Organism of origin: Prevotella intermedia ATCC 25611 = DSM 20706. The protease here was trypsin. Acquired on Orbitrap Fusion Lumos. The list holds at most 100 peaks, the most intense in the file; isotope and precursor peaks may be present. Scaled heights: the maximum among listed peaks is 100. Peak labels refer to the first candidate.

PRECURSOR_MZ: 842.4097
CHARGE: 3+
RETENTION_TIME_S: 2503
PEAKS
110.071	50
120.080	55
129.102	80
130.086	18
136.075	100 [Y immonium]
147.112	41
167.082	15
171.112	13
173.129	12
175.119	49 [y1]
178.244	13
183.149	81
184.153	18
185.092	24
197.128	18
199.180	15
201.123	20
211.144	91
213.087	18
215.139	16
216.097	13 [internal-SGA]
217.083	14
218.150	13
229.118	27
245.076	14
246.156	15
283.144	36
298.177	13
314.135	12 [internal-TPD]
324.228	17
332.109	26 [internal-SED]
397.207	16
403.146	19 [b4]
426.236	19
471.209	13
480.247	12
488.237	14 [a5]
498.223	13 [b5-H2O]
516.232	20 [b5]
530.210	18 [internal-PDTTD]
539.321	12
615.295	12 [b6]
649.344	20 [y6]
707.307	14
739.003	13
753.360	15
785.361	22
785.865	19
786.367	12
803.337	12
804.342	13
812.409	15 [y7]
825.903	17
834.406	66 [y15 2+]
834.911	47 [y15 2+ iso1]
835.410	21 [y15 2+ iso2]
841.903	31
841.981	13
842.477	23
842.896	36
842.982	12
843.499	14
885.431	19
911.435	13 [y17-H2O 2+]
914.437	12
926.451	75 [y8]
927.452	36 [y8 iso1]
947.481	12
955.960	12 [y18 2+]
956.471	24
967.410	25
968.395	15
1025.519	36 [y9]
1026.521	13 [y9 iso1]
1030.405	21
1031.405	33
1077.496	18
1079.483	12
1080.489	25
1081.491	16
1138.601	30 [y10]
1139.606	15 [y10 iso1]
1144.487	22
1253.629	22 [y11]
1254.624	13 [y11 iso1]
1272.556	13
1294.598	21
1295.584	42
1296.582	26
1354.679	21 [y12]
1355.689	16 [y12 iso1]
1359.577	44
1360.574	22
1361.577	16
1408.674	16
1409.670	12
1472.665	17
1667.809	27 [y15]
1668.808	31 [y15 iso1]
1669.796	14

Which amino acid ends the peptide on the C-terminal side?
Arginine, i.e. R.

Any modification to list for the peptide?
No, none.

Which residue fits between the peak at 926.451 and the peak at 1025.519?
Observed difference: 99.068. Matching residue: valine (V). Residue mass: 99.068.

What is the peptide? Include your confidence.
#1 ASEDLVAATPDTTDLVNYSGAMKR [almost certain, 99%]
Apparently also in the isolation window: LPISQLYC(+57.02)YM(+15.99)SYK (2+), giving 147.112 y1, 211.144 b2, 324.228 b3, 397.207 y3, 539.321 b5, 707.307 y5, 1030.405 y7